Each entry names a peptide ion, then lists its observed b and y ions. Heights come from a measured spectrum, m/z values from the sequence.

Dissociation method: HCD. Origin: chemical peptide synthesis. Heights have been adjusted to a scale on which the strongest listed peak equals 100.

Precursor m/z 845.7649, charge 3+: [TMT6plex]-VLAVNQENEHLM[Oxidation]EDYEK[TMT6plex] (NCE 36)
329.239   33 b1; 376.276   46 y1; 442.323   30 b2; 505.318   17 y2; 513.360   49 b3
612.428   52 b4; 655.318   10 y8 2+; 668.382   100 y3; 682.362   80 b10 2+; 726.471   30 b5
738.904   18 b11 2+; 783.409   31 y4; 812.422   6 b12 2+; 854.530   16 b6; 912.451   45 y5
983.572   20 b7; 1059.487   17 y6; 1097.615   24 b8; 1172.571   9 y7; 1226.658   65 b9

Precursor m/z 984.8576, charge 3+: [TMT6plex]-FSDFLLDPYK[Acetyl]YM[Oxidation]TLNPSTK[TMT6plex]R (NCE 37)
175.119   27 y1; 266.692   3 y2 2+; 317.216   2 y3 2+; 377.239   26 b1; 409.258   19 y5 2+
464.271   11 b2; 466.280   9 y6 2+; 522.822   17 y7 2+; 532.377   3 y2; 573.346   10 y8 2+
579.298   86 b3; 633.424   3 y3; 720.457   3 y4; 726.366   44 b4; 749.395   1 b10 2+
813.448   2 y11 2+; 817.509   38 y5; 839.450   50 b5; 931.552   21 y6; 943.506   10 y13 2+
952.534   26 b6; 1044.636   11 y7; 1067.561   100 b7; 1145.684   12 y8; 1164.614   2 b8
1292.719   2 y9; 1327.677   6 b9; 1497.783   2 b10

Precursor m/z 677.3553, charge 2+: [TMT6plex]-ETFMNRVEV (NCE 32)
247.129   6 y2; 346.197   6 y3; 359.213   42 b1; 460.260   18 b2; 504.760   68 b6 2+
554.295   22 b7 2+; 607.329   32 b3; 616.341   6 y5; 618.816   100 b8 2+; 738.369   36 b4
747.382   10 y6; 852.412   10 b5; 894.450   14 y7; 995.498   36 y8

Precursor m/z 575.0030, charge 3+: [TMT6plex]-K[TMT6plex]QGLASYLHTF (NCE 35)
166.086   7 y1; 267.134   9 y2; 386.758   2 b3 2+; 404.193   5 y3; 443.300   6 b4 2+
478.818   12 b5 2+; 522.334   56 b6 2+; 603.866   100 b7 2+; 660.408   73 b8 2+; 1043.661   1 b6

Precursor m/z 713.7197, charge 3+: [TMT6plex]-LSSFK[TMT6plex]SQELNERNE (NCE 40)
148.060   10 y1; 262.103   10 y2; 343.254   59 b1; 418.204   59 y3; 430.286   29 b2
511.326   39 b5 2+; 517.318   30 b3; 547.247   13 y4; 554.842   17 b6 2+; 618.871   35 b7 2+
661.290   15 y5; 664.387   17 b4; 683.393   100 b8 2+; 738.386   10 y10 2+; 739.935   26 b9 2+
774.374   39 y6; 796.956   41 b10 2+; 811.920   5 y11 2+; 855.436   12 y12 2+; 861.477   23 b11 2+
898.952   19 y13 2+; 903.417   12 y7; 1031.475   6 y8; 1118.507   20 y9

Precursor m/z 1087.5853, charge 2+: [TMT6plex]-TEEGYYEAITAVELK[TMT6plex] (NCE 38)
331.218   37 b1; 376.276   100 y1; 460.260   45 b2; 489.360   70 y2; 589.303   51 b3
618.402   47 y3; 646.325   50 b4; 717.471   20 y4; 788.508   22 y5; 809.388   58 b5
889.556   25 y6; 972.451   25 b6; 1002.640   11 y7; 1101.494   41 b7; 1172.531   40 b8
1202.719   8 y9; 1285.615   8 b9; 1365.783   6 y10; 1386.663   10 b10

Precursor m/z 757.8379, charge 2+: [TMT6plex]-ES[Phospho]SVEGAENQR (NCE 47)
175.119   100 y1; 303.178   23 y2; 359.213   56 b1; 417.220   42 y3; 546.263   6 y4
617.300   5 y5; 674.322   52 y6; 803.364   10 y7; 902.433   9 y8; 989.465   12 y9